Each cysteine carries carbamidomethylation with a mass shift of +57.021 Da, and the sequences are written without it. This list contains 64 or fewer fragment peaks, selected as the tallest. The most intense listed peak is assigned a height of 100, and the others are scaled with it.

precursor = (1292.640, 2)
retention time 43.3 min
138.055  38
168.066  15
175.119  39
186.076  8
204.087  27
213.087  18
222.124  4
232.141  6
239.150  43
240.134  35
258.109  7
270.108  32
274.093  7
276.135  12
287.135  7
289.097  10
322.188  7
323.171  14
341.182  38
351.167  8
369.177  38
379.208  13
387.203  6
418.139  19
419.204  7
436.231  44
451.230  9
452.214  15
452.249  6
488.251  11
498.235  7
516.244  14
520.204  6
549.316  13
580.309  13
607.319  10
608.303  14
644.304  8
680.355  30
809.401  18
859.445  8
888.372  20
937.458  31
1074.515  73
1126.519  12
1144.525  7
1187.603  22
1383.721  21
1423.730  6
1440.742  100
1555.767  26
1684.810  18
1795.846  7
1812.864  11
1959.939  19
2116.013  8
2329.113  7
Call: QKPDGVFQEDGPVIHQEMIGGFR
Conf.: confident, 99%
Modified residues: none
Explained intensity: 77%
Bond coverage: 17 of 22
Protein: Complement C3 (C3, A0A9L0RG95)
Protein positions: 1185-1207
Organism: Equus caballus
Precursor neutral mass: 2583.265 Da
Order not shown by the fragments: Q1-D4, G5-V6, P12-V13
Assigned peaks: 175.119 y1, 213.087 internal-PD, 239.150 b2-H2O, 240.134 b2-NH3, 258.109 internal-QE, 270.108 internal-PDG, 276.135 internal-FQ, 322.188 y2, 341.182 internal-KPD, 369.177 internal-PDGV, 379.208 y3, 419.204 y4-NH3, 436.231 y4, 451.230 b4-H2O, 452.214 b4-NH3, 516.244 internal-PDGVF, 520.204 internal-FQED, 549.316 y5, 607.319 b6-H2O, 608.303 b6-NH3, 644.304 internal-PDGVFQ, 680.355 y6, 809.401 y7, 937.458 y8, 1074.515 y9, 1126.519 b10-H2O, 1144.525 b10, 1187.603 y10, 1383.721 y12, 1440.742 y13, 1555.767 y14, 1684.810 y15, 1795.846 y16-NH3, 1812.864 y16, 1959.939 y17, 2116.013 y19

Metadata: Taxon: Equus caballus. Recorded for this sample: material: synovial fluid; health: healthy; collection: post mortem, abattoir; extract: ProteoMiner low-abundance protein enrichment, on-bead tryptic digest. The sample was digested using trypsin. Data were collected on Q Exactive.